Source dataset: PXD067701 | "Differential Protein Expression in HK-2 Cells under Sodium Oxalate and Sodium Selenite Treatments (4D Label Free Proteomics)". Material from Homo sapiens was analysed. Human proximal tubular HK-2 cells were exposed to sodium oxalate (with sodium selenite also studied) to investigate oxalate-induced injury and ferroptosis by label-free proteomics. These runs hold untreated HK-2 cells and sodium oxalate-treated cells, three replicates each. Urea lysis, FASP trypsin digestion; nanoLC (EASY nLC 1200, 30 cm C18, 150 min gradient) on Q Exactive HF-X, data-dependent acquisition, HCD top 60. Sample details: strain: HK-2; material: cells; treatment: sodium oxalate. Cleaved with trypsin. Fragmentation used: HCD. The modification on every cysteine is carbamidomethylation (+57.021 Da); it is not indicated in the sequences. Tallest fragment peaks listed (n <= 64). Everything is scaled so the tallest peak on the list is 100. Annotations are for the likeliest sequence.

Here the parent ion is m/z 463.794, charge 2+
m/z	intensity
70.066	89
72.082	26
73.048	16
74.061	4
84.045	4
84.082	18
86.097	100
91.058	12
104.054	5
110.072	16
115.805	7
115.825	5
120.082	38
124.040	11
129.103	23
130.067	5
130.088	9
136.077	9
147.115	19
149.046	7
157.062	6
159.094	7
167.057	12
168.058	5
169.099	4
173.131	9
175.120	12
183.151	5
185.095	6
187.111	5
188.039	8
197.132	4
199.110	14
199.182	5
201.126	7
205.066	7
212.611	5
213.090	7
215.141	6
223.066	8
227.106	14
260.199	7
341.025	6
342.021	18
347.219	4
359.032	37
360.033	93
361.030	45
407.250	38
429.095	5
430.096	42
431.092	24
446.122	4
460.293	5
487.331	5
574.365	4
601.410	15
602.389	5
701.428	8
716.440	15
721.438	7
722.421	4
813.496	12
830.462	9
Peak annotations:
mz,ion
175.120,y1 +R
601.410,y5
716.440,y6 +D
813.496,y7 +P
407.250,y7^2
183.151,a2
70.066,immonium P
86.097,immonium L/I
Match: IPDSLLIR
Chance of being right: 60%